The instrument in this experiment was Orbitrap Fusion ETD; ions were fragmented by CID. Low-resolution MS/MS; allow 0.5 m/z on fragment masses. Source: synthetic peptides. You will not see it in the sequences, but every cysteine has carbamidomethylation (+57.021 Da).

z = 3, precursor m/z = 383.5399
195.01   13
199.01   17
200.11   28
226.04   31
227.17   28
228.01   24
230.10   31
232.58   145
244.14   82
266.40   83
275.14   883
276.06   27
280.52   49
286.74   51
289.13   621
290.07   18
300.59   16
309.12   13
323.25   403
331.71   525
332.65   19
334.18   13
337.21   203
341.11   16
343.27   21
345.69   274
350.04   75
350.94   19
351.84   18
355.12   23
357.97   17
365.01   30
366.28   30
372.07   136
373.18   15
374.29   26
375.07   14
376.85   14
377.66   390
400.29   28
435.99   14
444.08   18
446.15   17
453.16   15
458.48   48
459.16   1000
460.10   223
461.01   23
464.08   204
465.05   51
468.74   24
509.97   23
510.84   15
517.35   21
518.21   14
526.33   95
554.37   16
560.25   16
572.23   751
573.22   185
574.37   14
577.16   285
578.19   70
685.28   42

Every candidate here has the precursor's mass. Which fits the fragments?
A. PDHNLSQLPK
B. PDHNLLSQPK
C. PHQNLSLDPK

Answer: B

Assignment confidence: very strong
What each peak is:
y2-H2O+ 226.04
y4++ 230.10
b4++ 232.58
y2+ 244.14
y5++ 286.74
b5++ 289.13
y6++ 343.27
b6++ 345.69
b3+ 350.04
b3+ M+1 350.94
y3-NH3+ 355.12
y3+ 372.07
y3+ M+1 373.18
p-H2O+++ 377.66
y7++ 400.29
y4+ 459.16
y4+ M+1 460.10
b4+ 464.08
b4+ M+1 465.05
y8++ 468.74
y9++ 526.33
y5+ 572.23
y5+ M+1 573.22
b5+ 577.16
b5+ M+1 578.19
y6+ 685.28